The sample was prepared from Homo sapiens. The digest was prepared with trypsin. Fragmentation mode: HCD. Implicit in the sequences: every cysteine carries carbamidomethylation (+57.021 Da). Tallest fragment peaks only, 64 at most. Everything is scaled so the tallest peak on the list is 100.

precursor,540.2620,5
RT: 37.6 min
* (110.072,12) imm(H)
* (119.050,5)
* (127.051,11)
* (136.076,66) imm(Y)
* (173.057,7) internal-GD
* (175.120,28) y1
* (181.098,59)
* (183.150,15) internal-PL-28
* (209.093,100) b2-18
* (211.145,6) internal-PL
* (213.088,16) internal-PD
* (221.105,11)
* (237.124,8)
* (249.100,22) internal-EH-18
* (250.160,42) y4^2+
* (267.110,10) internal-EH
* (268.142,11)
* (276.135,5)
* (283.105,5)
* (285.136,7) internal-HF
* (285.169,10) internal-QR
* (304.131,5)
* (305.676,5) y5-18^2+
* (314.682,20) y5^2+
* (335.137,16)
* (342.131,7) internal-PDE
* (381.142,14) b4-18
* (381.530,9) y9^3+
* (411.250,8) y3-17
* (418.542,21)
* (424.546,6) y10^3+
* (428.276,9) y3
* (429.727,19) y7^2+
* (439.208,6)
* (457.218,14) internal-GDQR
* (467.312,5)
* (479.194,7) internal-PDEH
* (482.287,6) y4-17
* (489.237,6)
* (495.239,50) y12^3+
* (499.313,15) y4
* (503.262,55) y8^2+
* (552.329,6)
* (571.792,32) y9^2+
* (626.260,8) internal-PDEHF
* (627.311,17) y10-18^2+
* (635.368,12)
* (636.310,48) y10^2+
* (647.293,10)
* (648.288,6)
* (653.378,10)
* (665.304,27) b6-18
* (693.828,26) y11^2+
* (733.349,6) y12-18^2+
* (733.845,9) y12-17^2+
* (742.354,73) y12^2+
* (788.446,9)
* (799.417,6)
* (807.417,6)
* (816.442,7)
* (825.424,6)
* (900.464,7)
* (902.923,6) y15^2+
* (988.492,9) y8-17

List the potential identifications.
EPGDQRPLGTYPDEHFTEEAPRR (prob. 99%)

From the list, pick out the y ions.
y1, y3, y4, y5, y7, y8, y9, y10, y11, y12 and y15.

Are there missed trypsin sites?
1 altogether: after R22.